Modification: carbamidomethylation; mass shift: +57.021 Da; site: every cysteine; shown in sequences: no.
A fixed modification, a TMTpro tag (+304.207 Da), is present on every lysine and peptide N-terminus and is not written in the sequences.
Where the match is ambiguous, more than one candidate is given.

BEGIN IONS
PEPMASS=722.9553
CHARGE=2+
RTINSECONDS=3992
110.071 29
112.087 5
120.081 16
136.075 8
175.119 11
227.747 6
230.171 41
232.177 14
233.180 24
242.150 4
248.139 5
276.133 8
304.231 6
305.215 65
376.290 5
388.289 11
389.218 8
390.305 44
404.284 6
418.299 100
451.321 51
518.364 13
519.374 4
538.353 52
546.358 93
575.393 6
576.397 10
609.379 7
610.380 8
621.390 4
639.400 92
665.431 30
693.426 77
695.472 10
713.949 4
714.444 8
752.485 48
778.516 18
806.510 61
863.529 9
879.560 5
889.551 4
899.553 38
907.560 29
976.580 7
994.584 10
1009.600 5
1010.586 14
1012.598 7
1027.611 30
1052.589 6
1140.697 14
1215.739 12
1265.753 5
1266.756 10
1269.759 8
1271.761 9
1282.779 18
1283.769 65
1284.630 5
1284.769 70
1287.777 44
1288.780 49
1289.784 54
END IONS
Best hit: LQFLTSK - 0.99
Mods: only the fixed ones
Calculated mass: 1443.8946 Da
Error: +1.0 ppm
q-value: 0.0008
Protein match: Zinc finger protein 280C (ZNF280C, Q8ND82)
Protein positions: 477-483
Species: Homo sapiens
Neutral mass: 1443.896 Da
Fragment annotation:
b1 418.299
b2 546.358
y3 639.400
b3 693.426
cleaved tag 305.215
b4 806.510
y2 538.353
y1 451.321
y4 752.485
a1 390.305
y5 899.553
y6 1027.611
a3 665.431
b5 907.560
a4 778.516
F immonium 120.081
y6-NH3 1010.586
a2 518.364
b6 994.584
int. QFL 389.218
parent-NH3^2+ 714.444
int. QF 276.133
b6-H2O 976.580
y6-H2O 1009.600
int. QF-CO 248.139
a5 879.560
y3-H2O 621.390
parent-H2O^2+ 713.949
b5-H2O 889.551

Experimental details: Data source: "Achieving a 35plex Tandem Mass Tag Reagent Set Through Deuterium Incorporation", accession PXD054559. Sampled organism(s): Homo sapiens. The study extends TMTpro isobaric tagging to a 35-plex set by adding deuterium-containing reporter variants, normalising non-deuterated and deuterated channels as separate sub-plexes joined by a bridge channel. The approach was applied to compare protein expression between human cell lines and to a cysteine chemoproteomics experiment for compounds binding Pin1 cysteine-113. Digestion was done with trypsin. These are HCD spectra.